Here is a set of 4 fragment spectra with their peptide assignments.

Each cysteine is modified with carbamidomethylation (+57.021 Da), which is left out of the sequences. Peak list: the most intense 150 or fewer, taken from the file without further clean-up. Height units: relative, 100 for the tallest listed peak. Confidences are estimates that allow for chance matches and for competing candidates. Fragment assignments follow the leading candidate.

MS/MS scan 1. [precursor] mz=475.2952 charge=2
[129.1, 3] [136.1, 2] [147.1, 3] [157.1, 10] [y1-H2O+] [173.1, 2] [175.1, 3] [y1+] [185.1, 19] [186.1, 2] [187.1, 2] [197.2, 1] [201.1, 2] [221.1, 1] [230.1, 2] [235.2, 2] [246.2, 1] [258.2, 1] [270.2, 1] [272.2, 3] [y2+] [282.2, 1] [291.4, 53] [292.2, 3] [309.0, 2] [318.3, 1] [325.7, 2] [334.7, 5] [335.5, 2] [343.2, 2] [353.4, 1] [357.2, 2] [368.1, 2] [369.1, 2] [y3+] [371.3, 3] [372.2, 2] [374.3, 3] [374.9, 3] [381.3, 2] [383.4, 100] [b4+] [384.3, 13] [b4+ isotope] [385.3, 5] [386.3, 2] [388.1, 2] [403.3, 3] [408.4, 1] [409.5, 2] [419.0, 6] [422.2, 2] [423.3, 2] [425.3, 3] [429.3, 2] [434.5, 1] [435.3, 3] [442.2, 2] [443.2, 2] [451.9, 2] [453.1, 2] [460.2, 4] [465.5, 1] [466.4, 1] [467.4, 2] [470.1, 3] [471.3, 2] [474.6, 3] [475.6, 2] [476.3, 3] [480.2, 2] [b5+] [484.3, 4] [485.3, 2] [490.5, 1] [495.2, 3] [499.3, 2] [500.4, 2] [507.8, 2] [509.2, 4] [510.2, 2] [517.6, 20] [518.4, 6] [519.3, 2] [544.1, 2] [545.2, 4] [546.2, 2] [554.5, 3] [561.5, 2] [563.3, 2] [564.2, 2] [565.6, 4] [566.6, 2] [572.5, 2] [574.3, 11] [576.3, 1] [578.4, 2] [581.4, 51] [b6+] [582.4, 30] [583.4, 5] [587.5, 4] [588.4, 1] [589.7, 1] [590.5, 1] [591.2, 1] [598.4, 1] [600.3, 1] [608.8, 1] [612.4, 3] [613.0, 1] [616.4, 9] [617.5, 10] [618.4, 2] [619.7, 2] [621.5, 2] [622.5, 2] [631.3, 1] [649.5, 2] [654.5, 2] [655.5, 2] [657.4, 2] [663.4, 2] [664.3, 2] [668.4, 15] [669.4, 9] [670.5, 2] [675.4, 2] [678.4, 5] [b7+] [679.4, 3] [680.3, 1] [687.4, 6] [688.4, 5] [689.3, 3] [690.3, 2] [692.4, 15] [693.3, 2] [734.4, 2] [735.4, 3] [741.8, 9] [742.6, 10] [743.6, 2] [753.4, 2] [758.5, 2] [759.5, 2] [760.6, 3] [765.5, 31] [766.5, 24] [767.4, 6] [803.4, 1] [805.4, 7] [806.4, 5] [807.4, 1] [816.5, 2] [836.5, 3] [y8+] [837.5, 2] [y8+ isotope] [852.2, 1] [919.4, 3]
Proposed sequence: LGLVPTPPR
Probability: 90%
Chemical formula: C44H76N12O11
Error: +0.2 ppm
Bond coverage: 6 of 8
Protein: Putative cytochrome P450 family member 4F30 (CYP4F30P, Q9H0H9)
Residues whose order the peaks leave open: G2-V4

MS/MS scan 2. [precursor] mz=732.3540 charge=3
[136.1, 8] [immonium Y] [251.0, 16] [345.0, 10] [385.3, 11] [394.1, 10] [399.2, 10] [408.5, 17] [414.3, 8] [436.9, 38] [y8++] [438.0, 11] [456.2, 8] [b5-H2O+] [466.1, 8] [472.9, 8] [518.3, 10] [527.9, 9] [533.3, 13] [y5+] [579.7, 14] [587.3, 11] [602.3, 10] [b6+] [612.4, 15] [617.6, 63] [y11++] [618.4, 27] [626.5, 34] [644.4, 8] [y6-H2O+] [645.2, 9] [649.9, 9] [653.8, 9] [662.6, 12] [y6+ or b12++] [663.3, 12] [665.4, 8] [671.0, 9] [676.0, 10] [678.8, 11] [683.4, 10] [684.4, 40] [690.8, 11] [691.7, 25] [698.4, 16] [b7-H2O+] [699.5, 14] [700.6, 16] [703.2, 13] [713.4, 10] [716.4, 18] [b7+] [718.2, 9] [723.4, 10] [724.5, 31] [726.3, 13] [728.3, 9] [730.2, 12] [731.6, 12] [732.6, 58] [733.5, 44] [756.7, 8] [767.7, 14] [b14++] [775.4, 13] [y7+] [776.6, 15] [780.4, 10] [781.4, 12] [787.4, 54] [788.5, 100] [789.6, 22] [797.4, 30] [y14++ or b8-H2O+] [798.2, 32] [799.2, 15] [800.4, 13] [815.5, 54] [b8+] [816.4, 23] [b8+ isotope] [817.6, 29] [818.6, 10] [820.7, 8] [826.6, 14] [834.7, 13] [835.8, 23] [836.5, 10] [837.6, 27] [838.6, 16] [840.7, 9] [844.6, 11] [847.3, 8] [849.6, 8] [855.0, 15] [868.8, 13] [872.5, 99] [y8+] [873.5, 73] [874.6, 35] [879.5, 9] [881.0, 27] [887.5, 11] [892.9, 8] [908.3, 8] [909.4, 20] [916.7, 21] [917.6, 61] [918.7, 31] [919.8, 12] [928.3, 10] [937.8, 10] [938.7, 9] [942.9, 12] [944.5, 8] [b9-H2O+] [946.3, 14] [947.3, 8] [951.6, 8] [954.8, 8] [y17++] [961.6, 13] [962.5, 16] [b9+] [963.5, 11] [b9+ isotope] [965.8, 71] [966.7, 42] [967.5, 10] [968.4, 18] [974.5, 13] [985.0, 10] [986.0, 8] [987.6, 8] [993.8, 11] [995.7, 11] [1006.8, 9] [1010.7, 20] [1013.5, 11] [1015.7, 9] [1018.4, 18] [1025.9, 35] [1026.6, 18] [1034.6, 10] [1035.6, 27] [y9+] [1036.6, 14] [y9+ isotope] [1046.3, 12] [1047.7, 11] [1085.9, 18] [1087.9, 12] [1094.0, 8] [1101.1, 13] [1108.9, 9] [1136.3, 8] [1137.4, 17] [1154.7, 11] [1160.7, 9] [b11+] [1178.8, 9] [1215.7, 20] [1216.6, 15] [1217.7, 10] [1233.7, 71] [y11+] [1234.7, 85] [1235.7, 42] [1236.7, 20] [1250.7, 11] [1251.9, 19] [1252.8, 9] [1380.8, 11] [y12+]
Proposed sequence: ESAEGQNVFPTYPLEGSELK
Probability: 90%
Chemical formula: C97H147N23O35
Error: -1.3 ppm
Bond coverage: 10 of 19
Protein: Chromodomain-helicase-DNA-binding protein 6 (CHD6, Q8TD26)
Residues whose order the peaks leave open: E1-A3, E4-Q6, P10-T11, G16-K20

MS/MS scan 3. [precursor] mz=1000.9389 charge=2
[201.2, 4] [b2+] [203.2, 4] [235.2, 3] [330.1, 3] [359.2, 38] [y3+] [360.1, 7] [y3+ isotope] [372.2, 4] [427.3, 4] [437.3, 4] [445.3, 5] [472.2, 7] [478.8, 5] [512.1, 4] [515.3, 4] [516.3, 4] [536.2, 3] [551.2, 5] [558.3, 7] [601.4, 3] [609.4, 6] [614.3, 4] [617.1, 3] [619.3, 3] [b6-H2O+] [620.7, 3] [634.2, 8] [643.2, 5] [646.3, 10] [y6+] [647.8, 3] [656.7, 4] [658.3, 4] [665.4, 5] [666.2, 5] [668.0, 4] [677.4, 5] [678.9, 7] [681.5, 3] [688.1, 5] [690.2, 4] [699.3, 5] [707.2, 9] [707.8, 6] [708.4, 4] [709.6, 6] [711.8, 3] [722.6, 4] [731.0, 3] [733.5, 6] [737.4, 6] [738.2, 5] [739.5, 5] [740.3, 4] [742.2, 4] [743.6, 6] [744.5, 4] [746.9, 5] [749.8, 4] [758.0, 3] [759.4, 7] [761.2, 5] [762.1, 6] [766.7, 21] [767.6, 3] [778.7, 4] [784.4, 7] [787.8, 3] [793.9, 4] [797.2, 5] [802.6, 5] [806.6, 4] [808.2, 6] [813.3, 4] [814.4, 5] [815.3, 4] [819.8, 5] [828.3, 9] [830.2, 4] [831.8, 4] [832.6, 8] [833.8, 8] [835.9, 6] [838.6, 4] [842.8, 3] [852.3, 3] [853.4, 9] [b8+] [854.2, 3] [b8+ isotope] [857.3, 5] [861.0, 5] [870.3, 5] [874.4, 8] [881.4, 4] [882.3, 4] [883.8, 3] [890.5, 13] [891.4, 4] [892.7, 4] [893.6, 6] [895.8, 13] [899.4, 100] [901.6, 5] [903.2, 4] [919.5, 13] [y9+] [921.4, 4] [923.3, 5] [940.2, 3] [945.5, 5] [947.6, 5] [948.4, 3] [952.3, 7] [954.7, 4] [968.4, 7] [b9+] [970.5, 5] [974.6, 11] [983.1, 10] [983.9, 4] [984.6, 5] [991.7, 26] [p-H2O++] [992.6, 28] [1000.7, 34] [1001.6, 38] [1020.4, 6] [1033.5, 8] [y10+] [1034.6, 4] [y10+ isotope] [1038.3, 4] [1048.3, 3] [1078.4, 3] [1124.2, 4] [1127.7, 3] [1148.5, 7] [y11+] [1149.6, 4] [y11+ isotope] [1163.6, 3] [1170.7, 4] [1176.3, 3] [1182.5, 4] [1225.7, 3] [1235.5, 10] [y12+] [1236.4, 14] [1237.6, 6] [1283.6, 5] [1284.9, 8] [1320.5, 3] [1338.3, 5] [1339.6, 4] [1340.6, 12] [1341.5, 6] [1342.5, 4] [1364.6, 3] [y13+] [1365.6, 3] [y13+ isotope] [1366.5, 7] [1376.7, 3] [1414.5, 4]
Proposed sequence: LSFSDSESDNSADSSLPSR
Probability: 99%
Chemical formula: C80H125N23O37
Error: +1.3 ppm
Bond coverage: 8 of 18
Protein: Protein ENL (MLLT1, Q03111)
Residues whose order the peaks leave open: L1-S2, F3-S6, S11-D13, S14-L16, P17-R19

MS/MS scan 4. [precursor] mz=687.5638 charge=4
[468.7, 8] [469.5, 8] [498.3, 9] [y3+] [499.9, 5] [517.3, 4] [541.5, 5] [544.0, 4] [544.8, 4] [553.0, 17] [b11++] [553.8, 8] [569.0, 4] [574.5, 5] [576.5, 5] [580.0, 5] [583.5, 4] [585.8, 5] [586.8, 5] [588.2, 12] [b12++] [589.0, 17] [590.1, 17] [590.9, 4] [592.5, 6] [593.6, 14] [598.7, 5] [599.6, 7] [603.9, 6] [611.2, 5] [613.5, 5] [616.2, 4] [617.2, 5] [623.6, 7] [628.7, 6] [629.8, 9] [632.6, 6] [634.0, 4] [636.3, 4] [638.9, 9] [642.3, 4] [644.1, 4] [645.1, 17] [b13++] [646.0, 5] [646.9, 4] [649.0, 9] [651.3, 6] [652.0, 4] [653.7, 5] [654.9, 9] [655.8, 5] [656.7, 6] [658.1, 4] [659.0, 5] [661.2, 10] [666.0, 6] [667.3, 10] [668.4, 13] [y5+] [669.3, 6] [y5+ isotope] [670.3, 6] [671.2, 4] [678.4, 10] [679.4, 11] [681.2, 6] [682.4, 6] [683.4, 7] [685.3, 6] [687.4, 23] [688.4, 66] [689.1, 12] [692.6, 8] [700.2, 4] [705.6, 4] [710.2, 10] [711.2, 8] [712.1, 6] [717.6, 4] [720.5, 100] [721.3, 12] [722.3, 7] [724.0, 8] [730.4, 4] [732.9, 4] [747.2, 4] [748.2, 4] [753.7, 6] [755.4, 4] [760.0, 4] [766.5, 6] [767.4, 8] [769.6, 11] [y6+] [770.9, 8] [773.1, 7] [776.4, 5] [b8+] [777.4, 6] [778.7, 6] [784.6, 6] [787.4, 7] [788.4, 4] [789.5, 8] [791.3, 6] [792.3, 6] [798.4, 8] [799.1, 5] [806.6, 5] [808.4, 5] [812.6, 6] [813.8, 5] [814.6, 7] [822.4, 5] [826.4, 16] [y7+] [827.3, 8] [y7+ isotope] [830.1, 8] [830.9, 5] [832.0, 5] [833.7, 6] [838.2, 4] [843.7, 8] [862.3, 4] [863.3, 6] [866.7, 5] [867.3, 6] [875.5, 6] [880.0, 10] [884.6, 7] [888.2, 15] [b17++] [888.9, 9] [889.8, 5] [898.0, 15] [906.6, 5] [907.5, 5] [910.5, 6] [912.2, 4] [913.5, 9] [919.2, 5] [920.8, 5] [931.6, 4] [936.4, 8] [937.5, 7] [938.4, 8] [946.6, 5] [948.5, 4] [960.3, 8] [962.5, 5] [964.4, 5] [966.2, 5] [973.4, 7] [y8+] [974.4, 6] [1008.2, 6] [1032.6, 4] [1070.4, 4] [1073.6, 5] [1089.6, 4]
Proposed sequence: KPGHGIADCPAALENQDM[+15.9949]GTGICYR
Probability: 99%
Chemical formula: C113H179N35O39S3
Error: -0.0 ppm
Bond coverage: 9 of 24
Protein: Zinc finger CCHC domain-containing protein 9 (ZCCHC9, Q8N567)
Residues whose order the peaks leave open: K1-D8, C9-A11, E14-D17, G21-I22, C23-R25

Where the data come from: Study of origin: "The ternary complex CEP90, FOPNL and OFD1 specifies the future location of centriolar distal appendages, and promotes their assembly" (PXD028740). This one is from Homo sapiens. Enzyme: trypsin. Setup: Orbitrap Fusion, CID. Fragment tolerance: 0.5 m/z.